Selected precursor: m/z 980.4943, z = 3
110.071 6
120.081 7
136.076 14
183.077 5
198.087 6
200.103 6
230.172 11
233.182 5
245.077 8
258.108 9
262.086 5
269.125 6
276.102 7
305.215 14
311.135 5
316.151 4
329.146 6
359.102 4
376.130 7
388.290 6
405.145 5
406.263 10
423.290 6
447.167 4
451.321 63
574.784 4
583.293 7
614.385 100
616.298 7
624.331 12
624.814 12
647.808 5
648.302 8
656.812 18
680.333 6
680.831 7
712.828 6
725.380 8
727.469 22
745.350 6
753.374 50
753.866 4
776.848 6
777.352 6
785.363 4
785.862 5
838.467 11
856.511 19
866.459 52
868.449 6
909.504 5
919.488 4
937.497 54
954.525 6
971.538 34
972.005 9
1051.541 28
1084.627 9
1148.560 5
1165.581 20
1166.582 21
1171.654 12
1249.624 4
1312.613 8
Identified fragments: {"136.076": "Imm-Y", "200.103": "AQ internal", "245.077": "DE internal", "258.108": "QE internal", "262.086": "NM[Oxidation] internal", "276.102": "M[Oxidation]Q internal", "305.215": "whole tag", "311.135": "QEA-H2O internal", "316.151": "SID internal", "329.146": "QEA internal", "376.130": "NNM[Oxidation] internal", "405.145": "M[Oxidation]QE internal", "406.263": "b1", "447.167": "ANNM[Oxidation] internal", "451.321": "y1", "614.385": "y2", "624.331": "b2", "725.380": "a3", "727.469": "y3", "753.374": "b3", "838.467": "a4", "856.511": "y4", "866.459": "b4", "909.504": "a5", "919.488": "b5-H2O", "937.497": "b5", "971.538": "y5", "1051.541": "b6", "1084.627": "y6", "1148.560": "b7-NH3", "1165.581": "b7", "1166.582": "b7 13C", "1171.654": "y7", "1312.613": "b8"}
Top candidate: [TMTpro]-TW[Dioxidation]ELANNM[Oxidation]QEAQSIDEIYK[TMTpro]
Chance of being right: 0.90
Other candidates: none
Mods: a TMTpro tag on the N-terminus, dioxidation on W2, oxidation on M8 and a TMTpro tag on K19 | Formula: C115[13C]14H201N27[15N]4O44S | Precursor mass error: +3.2 ppm | Intensity explained: 76% | Bond coverage: 15 of 18 | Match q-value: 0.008 | Protein: COP9 signalosome complex subunit 5 (COPS5, Q92905) | Taxon: Homo sapiens | Neutral mass: 2938.461 Da | Residues the ladder does not order: Q9-Q12

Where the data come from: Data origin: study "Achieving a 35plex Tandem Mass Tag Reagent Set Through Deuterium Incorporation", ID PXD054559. Organism(s): Homo sapiens. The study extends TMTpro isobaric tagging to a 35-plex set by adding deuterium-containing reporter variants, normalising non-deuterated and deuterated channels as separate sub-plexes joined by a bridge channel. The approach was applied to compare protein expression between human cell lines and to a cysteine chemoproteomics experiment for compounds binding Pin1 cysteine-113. Recorded for this sample: material: cells. The protein sample was treated with trypsin for digestion. Peptides were fragmented with HCD.